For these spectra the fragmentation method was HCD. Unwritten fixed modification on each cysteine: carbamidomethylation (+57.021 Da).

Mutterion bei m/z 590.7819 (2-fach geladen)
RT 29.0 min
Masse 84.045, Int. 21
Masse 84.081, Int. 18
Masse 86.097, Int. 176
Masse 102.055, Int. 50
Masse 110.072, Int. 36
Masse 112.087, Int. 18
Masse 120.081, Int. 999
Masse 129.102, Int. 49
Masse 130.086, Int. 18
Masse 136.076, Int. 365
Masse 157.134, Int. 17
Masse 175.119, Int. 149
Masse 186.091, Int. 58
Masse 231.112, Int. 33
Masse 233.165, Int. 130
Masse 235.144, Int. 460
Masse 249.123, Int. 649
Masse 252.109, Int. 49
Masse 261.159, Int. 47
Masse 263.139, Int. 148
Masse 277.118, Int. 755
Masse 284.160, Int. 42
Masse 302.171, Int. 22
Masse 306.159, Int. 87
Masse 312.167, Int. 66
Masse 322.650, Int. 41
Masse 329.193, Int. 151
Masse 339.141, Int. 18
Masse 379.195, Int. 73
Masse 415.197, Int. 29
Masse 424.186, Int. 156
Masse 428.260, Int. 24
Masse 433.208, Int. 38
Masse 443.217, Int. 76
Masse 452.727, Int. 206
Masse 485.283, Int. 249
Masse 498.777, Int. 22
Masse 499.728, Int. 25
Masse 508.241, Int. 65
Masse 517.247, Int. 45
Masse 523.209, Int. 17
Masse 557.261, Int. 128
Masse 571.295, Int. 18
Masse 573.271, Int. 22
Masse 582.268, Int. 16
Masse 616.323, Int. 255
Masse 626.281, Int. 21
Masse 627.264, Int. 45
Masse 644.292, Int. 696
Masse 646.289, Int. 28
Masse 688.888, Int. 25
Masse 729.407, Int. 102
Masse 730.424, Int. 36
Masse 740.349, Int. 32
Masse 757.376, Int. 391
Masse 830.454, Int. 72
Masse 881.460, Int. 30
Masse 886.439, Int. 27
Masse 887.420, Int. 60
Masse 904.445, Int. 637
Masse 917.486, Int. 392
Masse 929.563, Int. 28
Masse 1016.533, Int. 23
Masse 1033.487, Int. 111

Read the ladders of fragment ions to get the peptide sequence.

The precursor is at m/z 590.7819, its charge is 2+, and its neutral mass is 1179.549 Da.

For the y series, read from the C-terminus and start from water plus a proton (19.018):
y1 175.119: +156.101 = R
y2 306.159: +131.040 = M
y3 443.217: +137.058 = H
y4 557.261: +114.044 = N
y5 644.292: +87.031 = S
y6 757.376: +113.084 = L/I
y7 904.445: +147.069 = F
y8 1033.487: +129.042 = E
Gap between the last y ion and the whole peptide (MH+): 147.07 = F

b series, read from the N-terminus, starting from a proton (1.007):
b2 277.118: +276.111 = a gap that fits E + F (order open)
b3 424.186: +147.068 = F

The matched peptide reads FEFLSNHMR and has a calculated mass of 1179.550 Da. The steps do not tell L from I, so the letters chosen there are not shown by the ladders.

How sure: high
Peak labels:
m/z 84.045: Imm-E-H2O
m/z 86.097: Imm-L/I
m/z 102.055: Imm-E
m/z 110.072: Imm-H
m/z 112.087: Imm-R-NH3
m/z 120.081: Imm-F
m/z 175.119: y1
m/z 233.165: FL-CO internal
m/z 249.123: a2
m/z 252.109: NH internal
m/z 261.159: FL internal
m/z 277.118: b2
m/z 306.159: y2
m/z 322.650: y5²⁺
m/z 339.141: SNH internal
m/z 379.195: y6²⁺
m/z 424.186: b3
m/z 443.217: y3
m/z 452.727: y7²⁺
m/z 508.241: y8-H2O²⁺
m/z 517.247: y8²⁺
m/z 557.261: y4
m/z 582.268: p-NH3²⁺
m/z 626.281: y5-H2O
m/z 627.264: y5-NH3
m/z 644.292: y5
m/z 740.349: y6-NH3
m/z 757.376: y6
m/z 886.439: y7-H2O
m/z 887.420: y7-NH3
m/z 904.445: y7
m/z 1033.487: y8
Apparently also in the isolation window: YVSTLMGVPGR (2+, m/z 590.31): b2 263.139, y3 329.193, y4 428.260, y5 485.283, y6 616.323, y7 729.407, y8 830.454, y9 917.486